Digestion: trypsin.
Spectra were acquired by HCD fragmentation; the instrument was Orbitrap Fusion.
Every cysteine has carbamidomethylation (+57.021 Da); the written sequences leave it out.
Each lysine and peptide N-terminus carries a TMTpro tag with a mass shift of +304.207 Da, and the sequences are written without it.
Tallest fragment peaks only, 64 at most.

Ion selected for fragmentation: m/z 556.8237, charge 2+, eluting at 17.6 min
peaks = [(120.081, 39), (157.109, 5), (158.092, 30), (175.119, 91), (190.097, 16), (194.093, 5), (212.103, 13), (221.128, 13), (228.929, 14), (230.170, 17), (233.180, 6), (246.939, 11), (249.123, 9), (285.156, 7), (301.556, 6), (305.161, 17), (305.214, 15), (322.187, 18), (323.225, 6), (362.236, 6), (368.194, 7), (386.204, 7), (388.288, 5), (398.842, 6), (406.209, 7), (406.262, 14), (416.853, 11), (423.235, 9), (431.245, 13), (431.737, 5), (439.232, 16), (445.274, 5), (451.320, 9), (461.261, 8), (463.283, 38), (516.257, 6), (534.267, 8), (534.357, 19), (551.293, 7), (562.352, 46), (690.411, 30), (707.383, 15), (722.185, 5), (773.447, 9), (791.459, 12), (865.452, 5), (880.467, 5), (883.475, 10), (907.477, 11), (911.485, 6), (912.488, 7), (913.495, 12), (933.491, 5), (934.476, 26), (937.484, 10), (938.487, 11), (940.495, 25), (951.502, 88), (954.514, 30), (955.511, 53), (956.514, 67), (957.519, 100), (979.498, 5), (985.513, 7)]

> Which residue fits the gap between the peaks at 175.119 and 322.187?
Observed 147.068, residue mass 147.068, matched to phenylalanine (F).

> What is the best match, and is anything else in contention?
TGVQTFR - confident, 99%

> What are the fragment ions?
120.08: F immonium; 157.11: y1-H2O+; 158.09: y1-NH3+; 175.12: y1+; 285.16: internal-GVQ; 305.16: y2-NH3+; 305.21: tag ion; 322.19: y2+; 386.20: internal-GVQT; 406.21: y3-NH3+; 406.26: b1+; 423.24: y3+; 445.27: b2-H2O+; 463.28: b2+; 534.27: y4-NH3+; 534.36: a3+; 551.29: y4+; 562.35: b3+; 690.41: b4+; 707.38: y6+; 773.45: b5-H2O+; 791.46: b5+

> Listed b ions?
b1, b2, b3, b4 and b5.

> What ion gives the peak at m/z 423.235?
It is y3+ at m/z 423.235: the last 3 residues (TFR), charge 1+.